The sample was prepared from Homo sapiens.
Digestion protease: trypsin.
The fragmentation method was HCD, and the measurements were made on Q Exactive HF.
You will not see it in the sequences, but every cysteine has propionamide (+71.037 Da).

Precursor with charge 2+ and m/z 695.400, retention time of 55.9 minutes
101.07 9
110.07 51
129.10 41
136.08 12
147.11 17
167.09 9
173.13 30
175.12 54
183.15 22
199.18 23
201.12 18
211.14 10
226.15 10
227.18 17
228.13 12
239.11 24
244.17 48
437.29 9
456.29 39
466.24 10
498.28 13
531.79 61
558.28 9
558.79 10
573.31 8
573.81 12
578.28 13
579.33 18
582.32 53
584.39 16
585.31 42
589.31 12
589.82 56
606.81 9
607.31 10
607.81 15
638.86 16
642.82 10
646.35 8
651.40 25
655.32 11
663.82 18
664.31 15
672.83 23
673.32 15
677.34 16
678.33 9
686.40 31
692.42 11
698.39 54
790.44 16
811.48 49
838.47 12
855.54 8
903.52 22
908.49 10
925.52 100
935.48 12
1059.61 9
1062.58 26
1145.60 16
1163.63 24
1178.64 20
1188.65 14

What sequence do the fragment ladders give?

Neutral mass 1388.785 Da (precursor m/z 695.400, 2+).

y ladder as read from the C-terminus, with water plus a proton (19.018) as the base:
y1 175.12: +156.10 = R
y ion 498.28: +323.16 = residues not identified by this step
y ion 585.31: +87.03 = S
y ion 698.39: +113.08 = L/I
y ion 811.48: +113.09 = L/I
y ion 925.52: +114.04 = N
y ion 1062.58: +137.06 = H
y ion 1163.63: +101.05 = T
From the end of the y ladder to the whole peptide (MH+): 226.16 = perhaps L/I + L/I

b-ion ladder, read starting at the N-terminus, from a single proton (1.007):
b2 227.18: +226.17 = perhaps L/I + L/I
b ion 579.33: +352.15 = residues not identified by this step
b ion 692.42: +113.09 = L/I

The steps fix <gap 226.17>THNLLS<gap 323.16>R, where a mass stands for residues that they leave open. Each L may be isoleucine.

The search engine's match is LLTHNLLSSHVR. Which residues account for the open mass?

LL accounts for the 226.17 gap (calc. 226.168).
SHV accounts for the 323.16 gap (calc. 323.159).
Calculated mass 1388.789 Da; observed 1388.785 Da.

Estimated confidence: 99%
Fragment assignments: 925.52 -> y(8), 531.79 -> y(9)²⁺, 175.12 -> y(1), 698.39 -> y(6), 582.32 -> y(10)²⁺, 110.07 -> immonium H, 811.48 -> y(7), 585.31 -> y(5), 686.40 -> parent-H2O²⁺, 173.13 -> internal LS-CO, 1062.58 -> y(9), 1163.63 -> y(10), 239.11 -> internal TH, 199.18 -> a(2), 579.33 -> b(5), 201.12 -> internal LS, 227.18 -> b(2), 638.86 -> y(11)²⁺, 498.28 -> y(4), 228.13 -> internal NL, 692.42 -> b(6), 908.49 -> y(8)-NH3, 466.24 -> internal LTHN